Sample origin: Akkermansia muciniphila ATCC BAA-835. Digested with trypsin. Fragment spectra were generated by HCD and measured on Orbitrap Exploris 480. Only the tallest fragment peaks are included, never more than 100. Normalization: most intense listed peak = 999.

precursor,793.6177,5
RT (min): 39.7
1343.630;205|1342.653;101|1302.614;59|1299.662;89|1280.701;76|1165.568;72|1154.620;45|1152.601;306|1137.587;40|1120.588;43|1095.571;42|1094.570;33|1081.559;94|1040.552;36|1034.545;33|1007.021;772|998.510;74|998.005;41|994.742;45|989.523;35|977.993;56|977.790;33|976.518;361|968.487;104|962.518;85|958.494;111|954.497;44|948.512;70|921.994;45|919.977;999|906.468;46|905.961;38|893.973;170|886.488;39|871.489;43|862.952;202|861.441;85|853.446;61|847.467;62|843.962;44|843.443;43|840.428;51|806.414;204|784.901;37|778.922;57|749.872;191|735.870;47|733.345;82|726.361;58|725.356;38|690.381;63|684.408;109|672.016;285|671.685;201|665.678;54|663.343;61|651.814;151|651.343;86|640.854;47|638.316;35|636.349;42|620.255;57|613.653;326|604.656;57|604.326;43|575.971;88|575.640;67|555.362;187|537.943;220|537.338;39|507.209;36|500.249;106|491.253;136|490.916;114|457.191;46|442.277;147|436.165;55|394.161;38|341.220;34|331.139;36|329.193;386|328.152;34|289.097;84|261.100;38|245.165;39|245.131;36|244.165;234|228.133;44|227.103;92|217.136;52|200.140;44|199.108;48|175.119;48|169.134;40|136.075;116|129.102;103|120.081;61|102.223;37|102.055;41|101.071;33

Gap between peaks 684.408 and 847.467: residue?
It works out to 163.059, which fits tyrosine (Y) (residue mass 163.063).

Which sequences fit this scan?
LMQQHGQRADHPVLLNIPETEYLKGFTYELLPGR
Match confidence: firm
Other contenders: none close

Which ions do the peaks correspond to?
* 101.071 = imm Q
* 102.055 = imm E
* 120.081 = imm F
* 136.075 = imm Y
* 175.119 = y1
* 199.108 = int PE-CO
* 200.140 = int LN-CO
* 217.136 = a2
* 227.103 = int PE
* 228.133 = int LN
* 245.131 = b2
* 328.152 = int PET
* 329.193 = y3
* 341.220 = int LLN
* 394.161 = int TEY
* 442.277 = y4
* 457.191 = int PETE
* 500.249 = b13^3
* 537.338 = int PVLLN
* 537.943 = b14^3
* 555.362 = y5
* 575.640 = b15^3
* 575.971 = b15^3 M+1
* 613.653 = b16^3
* 620.255 = int PETEY
* 638.316 = b5
* 640.854 = y11^2
* 651.343 = b17^3
* 651.814 = b11^2
* 671.685 = y17^3
* 672.016 = y17^3 M+1
* 684.408 = y6
* 733.345 = int PETEYL
* 749.872 = b13^2
* 778.922 = y13^2
* 806.414 = b14^2
* 843.443 = y14^2
* 847.467 = y7
* 862.952 = b15^2
* 893.973 = y15^2
* 919.977 = b16^2
* 948.512 = y8
* 958.494 = y16^2
* 976.518 = b17^2
* 998.005 = y17-H2O^2
* 998.510 = y17-NH3^2
* 1007.021 = y17^2
* 1120.588 = y19^2
* 1152.601 = y10
* 1280.701 = y11
* 1302.614 = b11

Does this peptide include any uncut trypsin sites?
The peptide has 2, after R8 and K24.